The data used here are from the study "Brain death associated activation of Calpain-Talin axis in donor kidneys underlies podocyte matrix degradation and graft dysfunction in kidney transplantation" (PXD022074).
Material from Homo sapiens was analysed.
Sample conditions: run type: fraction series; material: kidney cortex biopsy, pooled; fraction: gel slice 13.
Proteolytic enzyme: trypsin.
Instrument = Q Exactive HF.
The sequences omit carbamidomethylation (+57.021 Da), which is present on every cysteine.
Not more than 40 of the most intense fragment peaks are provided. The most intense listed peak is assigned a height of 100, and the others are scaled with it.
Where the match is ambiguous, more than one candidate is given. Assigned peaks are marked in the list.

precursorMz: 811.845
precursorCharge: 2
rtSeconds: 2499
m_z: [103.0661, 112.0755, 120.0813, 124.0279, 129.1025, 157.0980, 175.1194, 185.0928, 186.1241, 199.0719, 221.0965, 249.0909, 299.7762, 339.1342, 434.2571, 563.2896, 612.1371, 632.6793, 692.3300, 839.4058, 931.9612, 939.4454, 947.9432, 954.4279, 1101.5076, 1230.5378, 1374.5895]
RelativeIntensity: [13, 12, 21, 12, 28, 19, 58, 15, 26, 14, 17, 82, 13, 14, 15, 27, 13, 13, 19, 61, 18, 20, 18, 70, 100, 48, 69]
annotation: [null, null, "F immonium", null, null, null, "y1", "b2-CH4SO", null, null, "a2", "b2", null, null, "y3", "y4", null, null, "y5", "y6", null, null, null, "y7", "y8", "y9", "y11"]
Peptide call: M[Oxidation]TGSEFDFEEMKR (prob. 0.99)
Chemical formula: C68H103N17O25S2; Theoretical neutral mass: 1621.6752 Da; Matched intensity: 72%; From protein: Rab GDP dissociation inhibitor beta (GDI2, P50395); Protein positions: 424-436; Protein's organism: Homo sapiens; Measured neutral mass: 1621.675 Da; Stretches of unproven order: M1-T2, G3-S4, M11-K12